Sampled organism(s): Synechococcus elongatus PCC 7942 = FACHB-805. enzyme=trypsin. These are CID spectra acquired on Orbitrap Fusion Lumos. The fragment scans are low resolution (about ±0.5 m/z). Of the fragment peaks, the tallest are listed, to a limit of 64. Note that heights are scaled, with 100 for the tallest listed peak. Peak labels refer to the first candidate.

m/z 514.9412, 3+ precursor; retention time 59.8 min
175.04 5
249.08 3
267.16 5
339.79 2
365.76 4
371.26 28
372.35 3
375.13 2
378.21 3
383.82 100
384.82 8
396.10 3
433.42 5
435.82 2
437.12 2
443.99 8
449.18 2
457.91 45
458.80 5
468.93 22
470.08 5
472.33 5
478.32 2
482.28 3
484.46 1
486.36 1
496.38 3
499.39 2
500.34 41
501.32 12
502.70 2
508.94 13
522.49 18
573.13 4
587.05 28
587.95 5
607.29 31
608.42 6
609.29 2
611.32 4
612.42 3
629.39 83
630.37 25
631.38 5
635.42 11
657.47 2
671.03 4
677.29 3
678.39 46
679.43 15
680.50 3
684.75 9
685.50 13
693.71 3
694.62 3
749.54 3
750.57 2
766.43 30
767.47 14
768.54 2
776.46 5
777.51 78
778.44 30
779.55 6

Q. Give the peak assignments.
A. 371.26 (y3); 372.35 (y3 isotope); 383.82 (y6^2+); 433.42 (y7^2+); 457.91 (b6^2+); 468.93 (y8^2+); 478.32 (b2); 482.28 (y4-H2O); 500.34 (y4); 501.32 (y4 isotope); 508.94 (p-H2O^3+); 522.49 (b7^2+); 587.05 (b8^2+); 607.29 (b3 or y10^2+); 629.39 (y5); 630.37 (y5 isotope); 635.42 (b9^2+); 678.39 (b4); 679.43 (b4 isotope); 684.75 (b10^2+); 766.43 (y6); 767.47 (y6 isotope); 777.51 (b5); 778.44 (b5 isotope)

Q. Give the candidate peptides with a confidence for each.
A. (+229.16)-TFEAVHEEPVR 99%